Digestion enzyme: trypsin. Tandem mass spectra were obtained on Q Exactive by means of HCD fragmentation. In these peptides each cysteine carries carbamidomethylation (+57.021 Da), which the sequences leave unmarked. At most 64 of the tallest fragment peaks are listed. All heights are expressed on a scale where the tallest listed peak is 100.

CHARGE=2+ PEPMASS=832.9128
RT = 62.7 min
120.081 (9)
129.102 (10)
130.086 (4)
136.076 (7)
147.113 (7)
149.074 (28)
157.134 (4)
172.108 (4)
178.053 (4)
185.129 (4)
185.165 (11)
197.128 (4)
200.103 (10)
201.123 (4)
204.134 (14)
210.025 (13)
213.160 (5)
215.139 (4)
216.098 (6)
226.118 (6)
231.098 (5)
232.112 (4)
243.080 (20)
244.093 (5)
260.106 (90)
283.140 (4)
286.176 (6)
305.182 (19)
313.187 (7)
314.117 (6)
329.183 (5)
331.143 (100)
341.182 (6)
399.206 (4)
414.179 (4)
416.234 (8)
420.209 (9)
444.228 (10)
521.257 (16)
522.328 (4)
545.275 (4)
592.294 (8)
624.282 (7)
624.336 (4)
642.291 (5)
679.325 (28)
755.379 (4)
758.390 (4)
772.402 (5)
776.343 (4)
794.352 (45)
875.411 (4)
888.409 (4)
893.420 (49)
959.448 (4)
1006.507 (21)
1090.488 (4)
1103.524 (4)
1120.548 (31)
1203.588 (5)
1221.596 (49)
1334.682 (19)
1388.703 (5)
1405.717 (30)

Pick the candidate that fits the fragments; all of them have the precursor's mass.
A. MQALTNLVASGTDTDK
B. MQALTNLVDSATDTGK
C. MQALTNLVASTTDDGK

Answer: B (MQALTNLVDSATDTGK).

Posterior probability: 99%
Fragment ions: 129.102 y1-H2O, 130.086 y1-NH3, 147.113 y1, 157.134 internal AL-CO, 172.108 internal QA-CO, 185.129 internal AL, 185.165 internal LV-CO, 197.128 internal LT-H2O, 200.103 internal QA, 204.134 y2, 213.160 internal LV, 215.139 internal LT, 216.098 internal TN, 232.112 a2, 243.080 b2-NH3, 260.106 b2, 286.176 internal ALT, 305.182 y3, 313.187 internal QAL, 314.117 b3-NH3, 329.183 internal LTN, 331.143 b3, 416.234 a4, 420.209 y4, 444.228 b4, 521.257 y5, 545.275 b5, 592.294 y6, 642.291 b6-NH3, 679.325 y7, 755.379 b7-NH3, 758.390 y15-H2O(2+), 772.402 b7, 776.343 y8-H2O, 794.352 y8, 875.411 y9-H2O, 893.420 y9, 1006.507 y10, 1103.524 y11-NH3, 1120.548 y11, 1203.588 y12-H2O, 1221.596 y12, 1334.682 y13, 1388.703 y14-NH3, 1405.717 y14